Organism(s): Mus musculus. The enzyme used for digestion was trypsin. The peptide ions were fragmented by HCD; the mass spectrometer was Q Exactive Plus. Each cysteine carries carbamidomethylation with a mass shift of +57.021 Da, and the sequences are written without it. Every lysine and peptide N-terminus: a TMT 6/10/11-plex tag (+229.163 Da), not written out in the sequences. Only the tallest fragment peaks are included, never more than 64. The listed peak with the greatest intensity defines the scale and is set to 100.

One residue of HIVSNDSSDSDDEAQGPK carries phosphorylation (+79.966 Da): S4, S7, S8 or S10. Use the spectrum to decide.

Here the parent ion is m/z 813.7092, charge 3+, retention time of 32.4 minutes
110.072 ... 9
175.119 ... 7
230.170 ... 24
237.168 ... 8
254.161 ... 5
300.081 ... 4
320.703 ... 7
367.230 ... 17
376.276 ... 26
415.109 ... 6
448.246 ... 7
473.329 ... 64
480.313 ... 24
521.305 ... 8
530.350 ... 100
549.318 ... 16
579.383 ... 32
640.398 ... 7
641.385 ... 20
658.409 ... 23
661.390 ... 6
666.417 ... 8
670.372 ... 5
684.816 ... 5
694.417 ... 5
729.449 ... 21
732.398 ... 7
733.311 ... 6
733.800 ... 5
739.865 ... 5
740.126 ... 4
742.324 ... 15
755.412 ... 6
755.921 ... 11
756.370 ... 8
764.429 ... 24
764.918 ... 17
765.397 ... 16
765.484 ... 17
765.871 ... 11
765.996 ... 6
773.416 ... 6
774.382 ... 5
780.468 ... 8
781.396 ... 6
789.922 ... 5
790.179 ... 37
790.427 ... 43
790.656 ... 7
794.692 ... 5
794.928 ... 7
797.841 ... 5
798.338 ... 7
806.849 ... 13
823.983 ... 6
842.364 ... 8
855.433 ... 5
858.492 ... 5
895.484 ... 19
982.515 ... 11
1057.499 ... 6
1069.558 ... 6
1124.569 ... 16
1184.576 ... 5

Modification at S10 explains b8 at 1069.558 and b9 at 1184.576; modification at S8 does not. Judged by b7 at 982.515, b8 at 1069.558 and b9 at 1184.576, the fit is to S10 and not to S7. Modification at S10 explains b4 at 666.417, b6 at 895.484 and b7 at 982.515; modification at S4 does not. The modification lies on S10, hence HIVSNDSSDS(+79.97)DDEAQGPK.

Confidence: probable
Labelled peaks: 110.072 [H immonium] | 230.170 [tag ion] | 237.168 [y2++] | 367.230 [b1] | 376.276 [y1] | 448.246 [b6++] | 473.329 [y2] | 480.313 [b2] | 530.350 [y3] | 579.383 [b3] | 640.398 [y4-H2O] | 641.385 [y4-NH3] | 658.409 [y4] | 666.417 [b4] | 684.816 [b11-H3PO4++] | 729.449 [y5] | 733.800 [b11++] | 742.324 [b12-H3PO4++] | 806.849 [b13-H3PO4++] | 842.364 [b14-H3PO4++] | 858.492 [y6] | 895.484 [b6] | 982.515 [b7] | 1069.558 [b8] | 1184.576 [b9]